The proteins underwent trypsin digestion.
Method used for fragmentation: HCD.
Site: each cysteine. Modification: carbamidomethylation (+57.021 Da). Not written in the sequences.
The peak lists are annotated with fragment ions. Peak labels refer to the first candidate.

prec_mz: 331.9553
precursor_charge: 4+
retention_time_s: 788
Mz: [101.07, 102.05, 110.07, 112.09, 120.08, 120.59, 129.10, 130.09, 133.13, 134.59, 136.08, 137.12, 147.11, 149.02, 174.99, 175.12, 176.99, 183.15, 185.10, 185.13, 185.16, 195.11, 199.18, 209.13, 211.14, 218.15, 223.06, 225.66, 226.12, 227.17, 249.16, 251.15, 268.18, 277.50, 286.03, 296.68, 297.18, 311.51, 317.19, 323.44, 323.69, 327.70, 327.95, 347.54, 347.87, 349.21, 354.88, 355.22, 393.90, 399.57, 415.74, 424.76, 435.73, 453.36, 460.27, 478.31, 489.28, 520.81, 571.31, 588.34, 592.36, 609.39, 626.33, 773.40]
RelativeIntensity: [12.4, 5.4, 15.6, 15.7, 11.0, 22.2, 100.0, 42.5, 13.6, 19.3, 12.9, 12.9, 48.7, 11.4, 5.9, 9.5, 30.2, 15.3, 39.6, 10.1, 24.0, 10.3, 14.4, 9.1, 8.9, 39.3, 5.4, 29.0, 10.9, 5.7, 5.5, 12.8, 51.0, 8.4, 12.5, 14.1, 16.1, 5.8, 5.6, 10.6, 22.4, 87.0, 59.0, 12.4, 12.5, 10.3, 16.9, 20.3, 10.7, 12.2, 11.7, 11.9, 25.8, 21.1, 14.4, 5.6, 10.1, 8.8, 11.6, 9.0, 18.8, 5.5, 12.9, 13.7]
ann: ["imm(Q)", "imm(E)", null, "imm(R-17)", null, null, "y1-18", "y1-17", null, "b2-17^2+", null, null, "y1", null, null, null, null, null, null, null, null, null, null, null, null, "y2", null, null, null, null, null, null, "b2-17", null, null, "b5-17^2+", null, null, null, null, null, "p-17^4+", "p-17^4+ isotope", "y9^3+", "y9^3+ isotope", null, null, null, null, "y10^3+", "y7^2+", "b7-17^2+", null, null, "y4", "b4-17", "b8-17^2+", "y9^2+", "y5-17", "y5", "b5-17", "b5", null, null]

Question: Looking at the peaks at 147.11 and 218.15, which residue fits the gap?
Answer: The gap comes to 71.04. The residue that fits is alanine (A), residue mass 71.04.

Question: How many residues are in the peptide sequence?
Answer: The peptide is 11 residues long.

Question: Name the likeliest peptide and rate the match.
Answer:
  KRPLNKQELAK (99%)

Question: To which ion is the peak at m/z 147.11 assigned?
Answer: mz=147.11; ion=y1; description=the last residue (K), charge 1+

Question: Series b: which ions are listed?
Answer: b5.